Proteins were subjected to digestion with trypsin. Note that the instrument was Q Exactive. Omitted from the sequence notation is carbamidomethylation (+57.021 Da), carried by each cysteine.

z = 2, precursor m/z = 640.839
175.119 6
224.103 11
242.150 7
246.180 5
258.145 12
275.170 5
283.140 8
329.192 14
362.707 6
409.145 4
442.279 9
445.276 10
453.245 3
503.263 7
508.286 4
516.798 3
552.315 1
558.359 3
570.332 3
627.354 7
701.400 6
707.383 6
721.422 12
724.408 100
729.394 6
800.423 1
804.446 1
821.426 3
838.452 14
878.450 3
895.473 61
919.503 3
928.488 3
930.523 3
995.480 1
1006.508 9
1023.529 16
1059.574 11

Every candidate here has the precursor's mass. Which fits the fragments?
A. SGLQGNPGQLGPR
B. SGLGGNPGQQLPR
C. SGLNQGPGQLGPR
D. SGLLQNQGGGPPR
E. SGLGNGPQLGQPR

A, i.e. SGLQGNPGQLGPR. The b and y ions that match come to 11 for A, 3 for B, 9 for C, 3 for D and 4 for E.

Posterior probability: 0.99
Assignments:
m/z 175.119: y1
m/z 242.150: int. LQ
m/z 258.145: b3
m/z 283.140: int. PGQ
m/z 329.192: y3
m/z 362.707: y7^2
m/z 442.279: y4
m/z 453.245: int. PGQLG
m/z 570.332: y5
m/z 627.354: y6
m/z 707.383: y7-NH3
m/z 724.408: y7
m/z 821.426: y8-NH3
m/z 838.452: y8
m/z 878.450: y9-NH3
m/z 895.473: y9
m/z 1006.508: y10-NH3
m/z 1023.529: y10